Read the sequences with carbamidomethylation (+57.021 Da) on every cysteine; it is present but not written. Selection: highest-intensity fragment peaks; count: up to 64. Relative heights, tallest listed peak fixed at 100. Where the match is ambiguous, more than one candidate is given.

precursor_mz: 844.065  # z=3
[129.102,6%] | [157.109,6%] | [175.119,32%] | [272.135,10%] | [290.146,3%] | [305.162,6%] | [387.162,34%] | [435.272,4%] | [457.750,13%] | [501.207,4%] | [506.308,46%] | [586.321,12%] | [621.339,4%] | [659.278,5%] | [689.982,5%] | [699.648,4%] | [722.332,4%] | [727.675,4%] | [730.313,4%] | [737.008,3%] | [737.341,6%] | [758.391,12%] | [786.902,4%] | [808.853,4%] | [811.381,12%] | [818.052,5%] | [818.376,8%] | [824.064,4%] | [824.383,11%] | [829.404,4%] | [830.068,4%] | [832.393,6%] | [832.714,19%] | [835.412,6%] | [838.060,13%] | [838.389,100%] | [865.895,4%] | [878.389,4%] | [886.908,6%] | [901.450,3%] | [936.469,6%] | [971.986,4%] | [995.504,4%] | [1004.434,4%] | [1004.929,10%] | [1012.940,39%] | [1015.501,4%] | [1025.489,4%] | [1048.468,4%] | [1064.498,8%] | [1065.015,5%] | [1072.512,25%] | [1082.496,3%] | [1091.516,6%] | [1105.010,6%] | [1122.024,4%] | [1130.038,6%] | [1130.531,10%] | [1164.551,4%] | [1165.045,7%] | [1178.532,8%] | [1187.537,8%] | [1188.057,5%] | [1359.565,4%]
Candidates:
1) RDDNSAANNSANEKERHDAIFR 0.99
Modified residues: none
Elemental formula: C101H160N38O39
Matched intensity: 72%
From protein: Eukaryotic translation initiation factor 4 gamma 2 (EIF4G2, P78344)
Location: 58-79
Protein's organism: Homo sapiens
Assigned peaks: 175.119 (y1); 435.272 (y3); 506.308 (y4); 621.339 (y5); 758.391 (y6); 457.750 (y7(2+)); 586.321 (y9(2+)); 786.902 (y13(2+)); 936.469 (y16(2+)); 971.986 (y17(2+)); 1015.501 (y18(2+)); 1072.512 (y19(2+)); 1130.038 (y20(2+)); 1187.537 (y21(2+)); 272.135 (b2); 387.162 (b3); 501.207 (b4); 659.278 (b6); 730.313 (b7); 1359.565 (b13); 808.853 (b15(2+)); 886.908 (b16(2+)); 1012.940 (b18(2+)); 1048.468 (b19(2+)); 1105.010 (b20(2+)); 1178.532 (b21(2+)); 157.109 (y1-18); 305.162 (y2-17); 835.412 (y14-17(2+)); 878.389 (b16-17(2+)); 1004.434 (b18-17(2+)); 838.060 (prec-18(3+)); 838.389 (prec-17(3+)); 1130.531 (y20(2+) M+1)

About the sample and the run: Species sampled: Homo sapiens. Recorded for this sample: clinical group: histologically normal; time: fetal; material: heart; extract: basic reversed-phase peptide fractionation; method: basic reversed-phase fractionation, LTQ Orbitrap Elite; fraction: 05. Proteins were subjected to digestion with trypsin. These are HCD spectra.